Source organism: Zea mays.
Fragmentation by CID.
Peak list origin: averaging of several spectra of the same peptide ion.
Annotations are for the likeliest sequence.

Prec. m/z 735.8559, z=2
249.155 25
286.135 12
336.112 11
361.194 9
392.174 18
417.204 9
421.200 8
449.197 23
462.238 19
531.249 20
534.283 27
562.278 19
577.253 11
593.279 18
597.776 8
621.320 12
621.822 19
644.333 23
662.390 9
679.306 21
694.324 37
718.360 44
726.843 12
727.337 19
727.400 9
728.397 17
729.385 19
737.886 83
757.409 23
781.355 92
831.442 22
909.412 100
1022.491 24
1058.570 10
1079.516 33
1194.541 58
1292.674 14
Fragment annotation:
361.19 y2 +WR
462.24 y3 +T
593.28 y4 +M
694.32 y5 +T
781.36 y6 +S
909.41 y7 +Q
1022.49 y8 +L
1079.52 y9 +G
1194.54 y10 +D
597.78 y10^2
679.31 y11^2 +Y
392.17 b3 +LYD
449.20 b4 +G
562.28 b5 +L
531.25 y9-H2O^2
249.16 a2
421.20 a4
534.28 a5
726.84 precursor-H2O^2
727.34 precursor-NH3^2
286.14 internal-DGL
336.11 internal-YDG
Plausible peptides:
#1 LYDGLQSTMTWR	99%
Theoretical neutral mass: 1469.6973 Da | Share of listed intensity explained: 65% | Residues whose order the peaks leave open: W11-R12